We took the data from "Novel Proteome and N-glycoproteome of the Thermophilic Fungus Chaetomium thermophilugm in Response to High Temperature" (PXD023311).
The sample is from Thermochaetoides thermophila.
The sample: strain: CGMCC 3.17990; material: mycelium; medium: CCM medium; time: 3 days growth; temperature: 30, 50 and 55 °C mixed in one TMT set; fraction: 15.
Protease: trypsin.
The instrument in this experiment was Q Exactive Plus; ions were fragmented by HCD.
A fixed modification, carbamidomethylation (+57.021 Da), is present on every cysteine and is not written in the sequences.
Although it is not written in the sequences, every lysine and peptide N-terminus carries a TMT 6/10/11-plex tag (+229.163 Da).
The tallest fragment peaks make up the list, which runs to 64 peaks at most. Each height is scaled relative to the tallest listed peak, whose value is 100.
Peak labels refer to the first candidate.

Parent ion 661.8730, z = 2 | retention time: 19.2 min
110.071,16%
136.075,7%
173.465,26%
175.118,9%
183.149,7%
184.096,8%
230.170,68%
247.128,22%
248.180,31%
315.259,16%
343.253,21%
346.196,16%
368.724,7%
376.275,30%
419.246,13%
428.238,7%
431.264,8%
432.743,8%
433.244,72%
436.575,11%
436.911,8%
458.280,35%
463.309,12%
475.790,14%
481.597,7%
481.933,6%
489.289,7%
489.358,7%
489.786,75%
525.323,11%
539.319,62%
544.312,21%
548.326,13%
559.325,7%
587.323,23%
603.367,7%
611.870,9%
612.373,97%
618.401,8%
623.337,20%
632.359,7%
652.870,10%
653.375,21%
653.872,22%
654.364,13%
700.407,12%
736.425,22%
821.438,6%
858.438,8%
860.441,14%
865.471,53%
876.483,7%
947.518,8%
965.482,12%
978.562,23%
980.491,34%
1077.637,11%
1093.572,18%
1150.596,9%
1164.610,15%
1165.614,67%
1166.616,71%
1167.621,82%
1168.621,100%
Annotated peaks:
376.275,y1 +K
463.309,y2 +S
623.337,y3 +C
736.425,y4 +L
865.471,y5 +E
980.491,y6 +D
343.253,b1 +I
458.280,b2 +D
587.323,b3 +E
700.407,b4 +L
860.441,b5 +C
315.259,a1
559.325,a3
652.870,precursor-H2O^2
230.170,cleaved tag
Proposed sequence: IDELCSK
Chance of being right: 99%
Modifications: only the fixed ones
Molecular formula: C51[13C]8H101N11[15N]2O18S
Error: -0.2 ppm
From protein: 2-nitropropane dioxygenase-like protein (CTHT_0066250, G0SGG5)
Organism: Chaetomium thermophilum